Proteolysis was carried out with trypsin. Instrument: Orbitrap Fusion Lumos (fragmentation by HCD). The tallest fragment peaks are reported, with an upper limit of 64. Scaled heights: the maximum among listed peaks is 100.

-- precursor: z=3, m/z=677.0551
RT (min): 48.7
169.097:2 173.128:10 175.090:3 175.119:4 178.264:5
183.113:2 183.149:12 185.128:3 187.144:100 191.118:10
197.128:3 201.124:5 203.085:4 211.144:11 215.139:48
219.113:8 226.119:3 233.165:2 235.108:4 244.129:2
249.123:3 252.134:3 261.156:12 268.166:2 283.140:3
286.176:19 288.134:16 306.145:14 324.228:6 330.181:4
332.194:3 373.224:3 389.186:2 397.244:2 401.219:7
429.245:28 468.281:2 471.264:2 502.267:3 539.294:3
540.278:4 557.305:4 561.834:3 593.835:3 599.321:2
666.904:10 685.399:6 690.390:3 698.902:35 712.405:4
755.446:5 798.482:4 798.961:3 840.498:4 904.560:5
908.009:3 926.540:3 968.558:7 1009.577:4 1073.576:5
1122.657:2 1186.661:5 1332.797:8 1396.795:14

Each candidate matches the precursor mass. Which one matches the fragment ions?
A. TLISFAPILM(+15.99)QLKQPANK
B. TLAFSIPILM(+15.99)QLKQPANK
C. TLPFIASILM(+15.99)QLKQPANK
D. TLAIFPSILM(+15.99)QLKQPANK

Answer: B
The counts of b and y ions that match are 14 for A, 17 for B, 12 for C and 13 for D.

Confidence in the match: near certain
Fragment annotation: 169.10: PA internal; 173.13: SI-CO internal; 183.11: SI-H2O internal; 183.15: IP-CO internal; 185.13: LA internal; 187.14: a2; 191.12: AF-CO internal; 197.13: b2-H2O; 201.12: SI internal; 211.14: IP internal; 215.14: b2; 219.11: AF internal; 226.12: QP internal; 235.11: FS internal; 244.13: y2-NH3; 261.16: y2; 268.17: b3-H2O; 283.14: PAN internal; 286.18: b3; 288.13: AFS-H2O internal; 306.15: AFS internal; 324.23: IPI internal; 332.19: y3; 389.19: LM(+15.99)Q internal; 429.25: y4; 471.26: PILM(+15.99) internal; 502.27: b5-H2O; 540.28: y5-NH3; 557.31: y5; 561.83: y10-CH4SO++; 593.84: y10++; 599.32: PILM(+15.99)Q internal; 666.90: y12-CH4SO++; 685.40: y6; 690.39: y12-NH3++; 698.90: y12++; 712.41: b7-H2O; 755.45: y13++; 798.48: y7; 798.96: y14++; 908.01: y16++; 926.54: y8; 1009.58: y9-CH4SO; 1073.58: y9; 1122.66: y10-CH4SO; 1186.66: y10; 1332.80: y12-CH4SO; 1396.80: y12